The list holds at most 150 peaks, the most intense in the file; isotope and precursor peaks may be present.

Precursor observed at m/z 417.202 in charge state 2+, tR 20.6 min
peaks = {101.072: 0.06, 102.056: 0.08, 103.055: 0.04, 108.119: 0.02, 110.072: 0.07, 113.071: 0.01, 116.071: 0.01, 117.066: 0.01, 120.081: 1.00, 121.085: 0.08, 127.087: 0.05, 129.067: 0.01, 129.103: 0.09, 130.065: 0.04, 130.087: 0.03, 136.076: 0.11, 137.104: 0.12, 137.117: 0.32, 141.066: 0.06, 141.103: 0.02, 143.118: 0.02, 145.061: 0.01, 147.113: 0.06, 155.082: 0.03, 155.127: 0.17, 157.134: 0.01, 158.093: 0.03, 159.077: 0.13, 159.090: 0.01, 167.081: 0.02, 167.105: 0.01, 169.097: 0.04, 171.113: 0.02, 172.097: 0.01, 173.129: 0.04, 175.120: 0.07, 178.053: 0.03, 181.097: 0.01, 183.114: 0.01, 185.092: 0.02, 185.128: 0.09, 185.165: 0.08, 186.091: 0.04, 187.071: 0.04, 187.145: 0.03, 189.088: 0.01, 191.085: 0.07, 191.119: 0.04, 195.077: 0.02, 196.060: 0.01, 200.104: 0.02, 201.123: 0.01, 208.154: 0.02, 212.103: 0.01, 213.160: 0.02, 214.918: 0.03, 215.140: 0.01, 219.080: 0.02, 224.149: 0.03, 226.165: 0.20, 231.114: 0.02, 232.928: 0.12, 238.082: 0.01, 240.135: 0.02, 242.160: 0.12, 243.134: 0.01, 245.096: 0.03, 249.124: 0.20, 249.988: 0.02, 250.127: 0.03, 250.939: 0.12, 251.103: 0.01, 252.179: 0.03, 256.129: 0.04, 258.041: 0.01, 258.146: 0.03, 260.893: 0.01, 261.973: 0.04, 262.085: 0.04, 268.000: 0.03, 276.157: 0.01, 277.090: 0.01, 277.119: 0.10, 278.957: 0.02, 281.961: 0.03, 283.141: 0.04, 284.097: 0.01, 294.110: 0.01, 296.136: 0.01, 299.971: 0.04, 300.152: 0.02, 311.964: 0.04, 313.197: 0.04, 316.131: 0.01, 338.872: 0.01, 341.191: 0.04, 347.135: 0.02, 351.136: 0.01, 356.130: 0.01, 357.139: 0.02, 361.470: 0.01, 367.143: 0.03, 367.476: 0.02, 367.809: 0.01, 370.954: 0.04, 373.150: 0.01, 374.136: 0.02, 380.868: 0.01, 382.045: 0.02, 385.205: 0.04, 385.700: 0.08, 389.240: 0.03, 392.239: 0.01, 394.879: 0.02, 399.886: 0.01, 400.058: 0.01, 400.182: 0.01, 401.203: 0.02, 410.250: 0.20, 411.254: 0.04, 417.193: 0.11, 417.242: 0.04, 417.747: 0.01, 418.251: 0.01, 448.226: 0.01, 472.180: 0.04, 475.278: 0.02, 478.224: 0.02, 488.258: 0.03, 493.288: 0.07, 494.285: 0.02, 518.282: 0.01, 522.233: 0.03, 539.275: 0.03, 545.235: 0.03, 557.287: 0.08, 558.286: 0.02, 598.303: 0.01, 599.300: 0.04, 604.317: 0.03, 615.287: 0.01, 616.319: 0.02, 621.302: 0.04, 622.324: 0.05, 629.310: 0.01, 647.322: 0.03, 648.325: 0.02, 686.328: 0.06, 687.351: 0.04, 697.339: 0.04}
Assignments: 155.127 (y1); 242.160 (y2); 313.197 (y3); 410.250 (y4); 557.287 (y5); 686.328 (y6); 277.119 (b2); 137.117 (y1-H2O); 224.149 (y2-H2O); 392.239 (y4-H2O); 493.288 (y5-CH4SO); 539.275 (y5-H2O); 249.124 (a2); 385.205 (precursor-CH4SO 2+); 256.129 (internal-PAS); 316.131 (internal-M(ox)PA); 356.130 (internal-EM(ox)P-H2O); 374.136 (internal-EM(ox)P); 102.056 (Imm-E); 120.081 (Imm-F); 121.085 (Imm-F isotope); 250.127 (a2 isotope); 411.254 (y4 isotope); 558.286 (y5 isotope)
Peptide: FEM(ox)PASK(+8)
Estimated probability: 99%
Modifications: oxidation on M3 and a heavy SILAC label on K7; Formula: C30[13C]6H56N6[15N]2O12S; Theoretical neutral mass: 832.3880 Da; Matched intensity: 41%; Neutral mass: 832.389 Da; Order not shown by the fragments: none

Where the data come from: Experimental condition: organism: Homo sapiens; hepatitis C virus; strain: Huh7.5; material: cell lysate streptavidin pull-down; extract: biotinylated proteins, streptavidin enrichment, in-gel trypsin digest. Enzyme: trypsin. The measurements used Q Exactive as the mass spectrometer and HCD for fragmentation.